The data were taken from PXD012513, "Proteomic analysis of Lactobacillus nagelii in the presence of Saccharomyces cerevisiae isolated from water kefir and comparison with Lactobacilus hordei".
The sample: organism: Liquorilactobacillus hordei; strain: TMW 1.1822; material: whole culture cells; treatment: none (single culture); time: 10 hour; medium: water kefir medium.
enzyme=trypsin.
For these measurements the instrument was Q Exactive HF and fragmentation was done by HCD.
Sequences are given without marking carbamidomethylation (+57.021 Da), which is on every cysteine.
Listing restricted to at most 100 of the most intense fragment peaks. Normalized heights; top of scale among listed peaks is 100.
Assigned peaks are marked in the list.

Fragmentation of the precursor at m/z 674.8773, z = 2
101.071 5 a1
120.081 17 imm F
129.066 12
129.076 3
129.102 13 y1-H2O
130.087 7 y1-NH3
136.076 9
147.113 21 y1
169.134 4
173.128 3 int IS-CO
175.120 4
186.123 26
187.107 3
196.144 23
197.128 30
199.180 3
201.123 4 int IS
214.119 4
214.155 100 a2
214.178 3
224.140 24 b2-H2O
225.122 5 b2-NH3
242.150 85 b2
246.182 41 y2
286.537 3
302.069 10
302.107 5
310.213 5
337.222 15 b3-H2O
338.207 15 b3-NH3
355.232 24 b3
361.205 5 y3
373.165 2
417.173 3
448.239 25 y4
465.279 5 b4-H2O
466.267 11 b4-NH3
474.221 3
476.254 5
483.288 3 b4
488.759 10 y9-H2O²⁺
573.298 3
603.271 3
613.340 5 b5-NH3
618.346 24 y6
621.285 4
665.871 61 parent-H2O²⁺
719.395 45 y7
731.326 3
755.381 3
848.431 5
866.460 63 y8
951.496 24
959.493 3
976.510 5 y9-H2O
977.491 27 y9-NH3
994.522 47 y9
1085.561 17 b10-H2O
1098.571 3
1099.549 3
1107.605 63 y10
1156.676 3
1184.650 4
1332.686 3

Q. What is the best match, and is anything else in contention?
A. QIIQFTGISDVK
Confidence: 99%

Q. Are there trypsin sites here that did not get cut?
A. No, none.